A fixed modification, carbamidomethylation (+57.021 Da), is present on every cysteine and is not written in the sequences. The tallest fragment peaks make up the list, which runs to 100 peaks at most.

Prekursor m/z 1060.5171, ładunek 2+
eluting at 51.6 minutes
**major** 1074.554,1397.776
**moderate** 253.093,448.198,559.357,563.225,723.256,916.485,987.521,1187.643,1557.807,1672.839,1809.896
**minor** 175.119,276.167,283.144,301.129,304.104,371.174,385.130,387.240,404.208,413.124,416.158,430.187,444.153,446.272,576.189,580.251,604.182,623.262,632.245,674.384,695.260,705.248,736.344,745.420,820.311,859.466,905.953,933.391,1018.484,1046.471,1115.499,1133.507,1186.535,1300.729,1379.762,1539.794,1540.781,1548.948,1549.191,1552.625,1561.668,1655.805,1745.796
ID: FYHDCPILSAGNADLAVTR (almost certain)
Monoisotopic mass: 2119.0157 Da
Precursor error: +1.9 ppm
Matched intensity: 94%
Neutral mass: 2119.020 Da
Order taken from the database: F1-Y2
Peak labels: 1397.776 [y14+], 1074.554 [y11+], 1557.807 [y15+], 1672.839 [y16+], 1187.643 [y12+], 559.357 [y5+], 1809.896 [y17+], 987.521 [y10+], 563.225 [b4+], 723.256 [b5+], 448.198 [b3+], 916.485 [y9+], 253.093 [internal-HD], 933.391 [b7+], 695.260 [a5+], 1046.471 [b8+], 413.124 [internal-HDC], 430.187 [b3-H2O+], 1300.729 [y13+], 446.272 [y4+], 1018.484 [a8+], 1379.762 [y14-H2O+], 820.311 [b6+], 1540.781 [y15-NH3+], 175.119 [y1+], 301.129 [internal-YH], 1561.668 [b14+], 416.158 [internal-YHD], 674.384 [y6+], 276.167 [y2+], 745.420 [y7+], 283.144 [a2+], 1115.499 [b9-H2O+], 576.189 [internal-YHDC], 1539.794 [y15-H2O+], 1133.507 [b9+], 1655.805 [y16-NH3+], 859.466 [y8+], 1745.796 [b16+], 371.174 [internal-CPI], 705.248 [b5-H2O+], 1186.535 [b10-H2O+]

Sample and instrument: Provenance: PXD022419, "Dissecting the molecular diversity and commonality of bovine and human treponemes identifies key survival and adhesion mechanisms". Conditions of this sample: organism: Treponema phagedenis; material: cell pellet. Protease: trypsin. For these measurements the instrument was Q Exactive.